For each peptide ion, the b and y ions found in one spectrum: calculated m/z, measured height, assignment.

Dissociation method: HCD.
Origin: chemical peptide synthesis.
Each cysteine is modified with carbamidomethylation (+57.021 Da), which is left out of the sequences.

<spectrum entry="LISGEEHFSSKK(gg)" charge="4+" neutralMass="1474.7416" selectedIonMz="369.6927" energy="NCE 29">
<mz_array>227.175 261.156 369.181 389.251 424.225 476.283 488.746 544.256 553.267 563.315 581.778 625.294 710.383 847.442</mz_array>
<intensity_array>15 31 9 11 30 12 7 20 100 32 52 44 33 11</intensity_array>
<assignment>"b2" "y1" "y8³⁺" "y2" "y6²⁺" "y3" "y7²⁺" "b10²⁺" "y8²⁺" "y4" "y9²⁺" "y10²⁺" "y5" "y6"</assignment>
</spectrum>

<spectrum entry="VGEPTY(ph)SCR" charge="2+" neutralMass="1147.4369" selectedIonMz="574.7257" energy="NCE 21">
<mz_array>157.097 286.140 383.633 422.182 432.160 496.681 525.192 665.211 766.259 863.312 1049.376</mz_array>
<intensity_array>6 16 2 3 100 9 8 2 2 30 3</intensity_array>
<assignment>"b2" "b3" "y5²⁺" "y3" "y6²⁺" "y7²⁺" "y8²⁺" "y4" "y5" "y6" "y8"</assignment>
</spectrum>

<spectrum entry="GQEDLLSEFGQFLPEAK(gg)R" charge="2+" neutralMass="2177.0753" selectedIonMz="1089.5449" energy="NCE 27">
<mz_array>175.119 186.087 315.130 417.257 430.157 488.294 543.241 617.337 656.325 714.389 743.357 761.886 818.428 827.473 872.400 874.970 932.484 974.542 997.005 1019.468 1061.034 1076.490 1102.600 1159.622 1204.548 1306.690 1351.616 1435.733 1464.701 1522.765 1635.849 1748.933</mz_array>
<intensity_array>7 4 3 6 6 9 14 2 13 100 6 1 2 24 7 3 4 22 3 8 1 2 9 39 5 33 7 16 10 43 12 2</intensity_array>
<assignment>"y1" "b2" "b3" "y2" "b4" "y3" "b5" "y4" "b6" "y5" "b7" "y12²⁺" "y13²⁺" "y6" "b8" "y14²⁺" "y15²⁺" "y7" "y16²⁺" "b9" "y17²⁺" "b10" "y8" "y9" "b11" "y10" "b12" "y11" "b13" "y12" "y13" "y14"</assignment>
</spectrum>

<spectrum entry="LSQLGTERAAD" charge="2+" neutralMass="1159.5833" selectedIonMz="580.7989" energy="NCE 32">
<mz_array>134.045 201.123 205.082 329.182 360.170 432.220 442.266 478.762 480.741 524.257 561.263 662.310 719.332 832.416 885.479 960.474 1047.506</mz_array>
<intensity_array>6 11 3 23 1 6 6 2 3 2 9 14 100 52 2 13 16</intensity_array>
<assignment>"y1" "b2" "y2" "b3" "y7²⁺" "y4" "b4" "b9²⁺" "y9²⁺" "y10²⁺" "y5" "y6" "y7" "y8" "b8" "y9" "y10"</assignment>
</spectrum>

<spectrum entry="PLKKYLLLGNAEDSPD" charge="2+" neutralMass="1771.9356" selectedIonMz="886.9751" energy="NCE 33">
<mz_array>211.144 231.098 318.130 339.239 467.334 570.861 606.379 630.397 670.900 728.414 743.481 771.930 917.385 969.650 1026.671 1140.714 1211.751 1340.794 1455.821 1542.853</mz_array>
<intensity_array>3 100 14 8 4 2 4 4 2 9 9 5 1 17 3 4 6 4 6 12</intensity_array>
<assignment>"b2" "y2" "y3" "b3" "b4" "b10²⁺" "b11²⁺" "b5" "b12²⁺" "b13²⁺" "b6" "b14²⁺" "y9" "b8" "b9" "b10" "b11" "b12" "b13" "b14"</assignment>
</spectrum>

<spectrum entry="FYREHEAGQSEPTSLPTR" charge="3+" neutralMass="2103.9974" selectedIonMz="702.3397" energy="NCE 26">
<mz_array>175.119 367.174 373.219 386.222 431.696 467.214 486.303 495.725 559.754 573.336 596.283 603.270 667.792 674.383 716.318 733.342 766.842 771.436 810.358 862.384 866.900 900.479 933.421 987.511 990.443 1115.569 1118.501 1172.591 1205.533 1243.628 1334.576</mz_array>
<intensity_array>2 2 14 39 11 16 4 7 38 7 2 22 88 8 4 7 3 100 1 7 4 11 5 18 5 2 3 6 2 2 10</intensity_array>
<assignment>"y1" "b5²⁺" "y3" "y7²⁺" "b6²⁺" "b7²⁺" "y4" "b8²⁺" "b9²⁺" "y5" "b4" "b10²⁺" "b11²⁺" "y6" "b12²⁺" "b5" "b13²⁺" "y7" "b14²⁺" "b6" "b15²⁺" "y8" "b7" "y9" "b8" "y10" "b9" "y11" "b10" "y12" "b11"</assignment>
</spectrum>

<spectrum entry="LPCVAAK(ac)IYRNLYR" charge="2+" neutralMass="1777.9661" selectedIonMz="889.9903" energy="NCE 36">
<mz_array>175.119 211.144 338.182 371.175 470.243 565.309 655.372 664.861 704.907 782.423 784.922 833.448 1328.714 1441.798 1604.862</mz_array>
<intensity_array>82 18 6 53 18 8 6 8 10 9 19 100 8 6 18</intensity_array>
<assignment>"y1" "b2" "y2" "b3" "b4" "y4" "y10²⁺" "b11²⁺" "y11²⁺" "b7" "y12²⁺" "y13²⁺" "b11" "b12" "b13"</assignment>
</spectrum>

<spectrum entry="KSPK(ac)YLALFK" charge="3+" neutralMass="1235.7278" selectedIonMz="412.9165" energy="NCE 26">
<mz_array>147.113 216.134 239.655 242.150 294.181 296.197 323.682 380.224 407.265 478.302 483.293 511.308 591.386 646.356 754.450 759.440 830.477</mz_array>
<intensity_array>18 6 1 10 50 5 6 4 31 100 66 1 51 63 24 7 4</intensity_array>
<assignment>"y1" "b2" "y4²⁺" "b4²⁺" "y2" "y5²⁺" "b5²⁺" "b6²⁺" "y3" "y4" "b4" "y8²⁺" "y5" "b5" "y6" "b6" "b7"</assignment>
</spectrum>

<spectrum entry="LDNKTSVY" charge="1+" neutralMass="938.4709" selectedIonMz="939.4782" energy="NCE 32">
<mz_array>229.118 343.161 471.256 572.304 597.324 659.336 711.367 758.404</mz_array>
<intensity_array>27 45 53 100 18 54 19 50</intensity_array>
<assignment>"b2" "b3" "b4" "b5" "y5" "b6" "y6" "b7"</assignment>
</spectrum>

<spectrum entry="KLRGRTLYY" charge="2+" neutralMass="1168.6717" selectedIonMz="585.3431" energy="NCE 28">
<mz_array>182.081 306.209 345.145 356.732 398.287 413.275 464.754 494.806 521.296 772.399</mz_array>
<intensity_array>42 18 39 21 24 28 15 100 28 53</intensity_array>
<assignment>"y1" "b5²⁺" "y2" "b6²⁺" "b3" "b7²⁺" "y7²⁺" "b8²⁺" "y8²⁺" "y6"</assignment>
</spectrum>